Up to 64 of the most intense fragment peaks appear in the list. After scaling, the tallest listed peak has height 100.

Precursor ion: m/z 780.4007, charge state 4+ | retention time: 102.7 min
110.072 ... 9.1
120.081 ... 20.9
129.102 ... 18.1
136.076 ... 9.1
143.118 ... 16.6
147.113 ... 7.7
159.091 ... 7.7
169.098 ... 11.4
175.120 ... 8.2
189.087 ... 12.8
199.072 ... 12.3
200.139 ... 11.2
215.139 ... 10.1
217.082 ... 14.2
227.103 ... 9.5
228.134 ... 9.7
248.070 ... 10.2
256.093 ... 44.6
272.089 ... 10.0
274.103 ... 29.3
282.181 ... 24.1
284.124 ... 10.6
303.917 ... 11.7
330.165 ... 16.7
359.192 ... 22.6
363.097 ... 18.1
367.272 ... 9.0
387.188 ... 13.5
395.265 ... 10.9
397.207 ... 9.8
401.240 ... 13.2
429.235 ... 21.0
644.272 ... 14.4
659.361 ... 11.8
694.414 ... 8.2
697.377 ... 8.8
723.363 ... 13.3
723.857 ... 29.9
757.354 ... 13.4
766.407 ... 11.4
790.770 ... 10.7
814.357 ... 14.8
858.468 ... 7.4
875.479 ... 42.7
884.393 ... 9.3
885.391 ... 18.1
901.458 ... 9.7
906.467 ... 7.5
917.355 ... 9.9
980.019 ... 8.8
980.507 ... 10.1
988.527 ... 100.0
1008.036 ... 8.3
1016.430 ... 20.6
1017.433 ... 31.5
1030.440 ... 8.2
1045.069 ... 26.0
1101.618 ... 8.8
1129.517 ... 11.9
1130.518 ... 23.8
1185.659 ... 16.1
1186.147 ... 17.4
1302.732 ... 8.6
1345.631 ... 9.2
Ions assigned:
m/z 147.113: y1
m/z 694.414: y6
m/z 1302.732: y11
m/z 875.479: y15(2+)
m/z 988.527: y17(2+)
m/z 659.361: y17(3+)
m/z 1045.069: y18(2+)
m/z 1101.618: y19(2+)
m/z 1185.659: y21(2+)
m/z 790.770: y21(3+)
m/z 217.082: b2
m/z 274.103: b3
m/z 387.188: b4
m/z 917.355: b9
m/z 1030.440: b10
m/z 129.102: y1-H2O
m/z 980.019: y17-NH3(2+)
m/z 199.072: b2-H2O
m/z 256.093: b3-H2O
m/z 189.087: a2
m/z 359.192: a4
m/z 169.098: int PA
m/z 200.139: int LN-CO
m/z 227.103: int PE
m/z 228.134: int LN
m/z 248.070: int SC(cam)
m/z 282.181: int PAL
m/z 284.124: int DPA
m/z 363.097: int SC(cam)D
m/z 395.265: int PALL
m/z 397.207: int DPAL
m/z 110.072: imm(H)
m/z 136.076: imm(Y)
Best hit: DTGISC(cam)DPALLPEPNHVMLNHLYALSIK [highly likely, 90%]
PTMs: carbamidomethylation on C6
Chemical formula: C138H220N36O42S2
Monoisotopic mass: 3117.5627 Da
Explained intensity: 57%
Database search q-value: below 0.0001
From protein: 5'-AMP-activated protein kinase subunit beta-1 (Prkab1, Q9R078)
Position in protein: 218-245
Measured neutral mass: 3117.574 Da
Residues whose order the peaks leave open: D1-T2, S5-D7, P8-A9, P12-E13, P14-V17, M18-L22, Y23-I27

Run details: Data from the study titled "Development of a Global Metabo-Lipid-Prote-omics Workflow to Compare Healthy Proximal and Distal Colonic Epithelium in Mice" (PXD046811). The material is from Mus musculus. Sample details: genotype: wild type; health: healthy. Proteolysis: trypsin. These are HCD spectra acquired on Q Exactive HF-X.